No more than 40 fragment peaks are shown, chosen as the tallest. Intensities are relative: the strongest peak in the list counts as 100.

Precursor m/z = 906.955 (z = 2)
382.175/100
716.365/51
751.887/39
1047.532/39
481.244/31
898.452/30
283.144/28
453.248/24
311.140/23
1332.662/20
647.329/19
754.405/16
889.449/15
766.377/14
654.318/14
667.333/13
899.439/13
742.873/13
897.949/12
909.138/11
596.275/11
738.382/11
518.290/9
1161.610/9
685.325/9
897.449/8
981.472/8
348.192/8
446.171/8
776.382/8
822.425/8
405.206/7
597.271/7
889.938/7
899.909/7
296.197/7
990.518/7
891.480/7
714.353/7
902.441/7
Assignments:
382.175: b3
716.365: y13++
751.887: y14++
1047.532: y9
481.244: b4
898.452: prec-NH3++
283.144: a2
453.248: a4
311.140: b2
1332.662: y12
647.329: y5
889.449: y7
766.377: b7
742.873: y14-H2O++
897.949: prec-H2O++
596.275: b5
738.382: a7
518.290: y4
776.382: y6
405.206: y3
990.518: y8
Proposed sequence: FYAVDGIGTIEQ(+0.98)ITER - almost certain
Monoisotopic mass: 1811.8941 Da
Explained intensity: 75%
Bonds covered: 11 of 15
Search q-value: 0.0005
Neutral mass: 1811.895 Da

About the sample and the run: In terms of species, the sample is from Flavobacterium sp. F52. Conditions of this sample: material: whole cells; medium: minimal A medium with glucose. The sample was digested using trypsin. Tandem mass spectra were obtained on Orbitrap Fusion.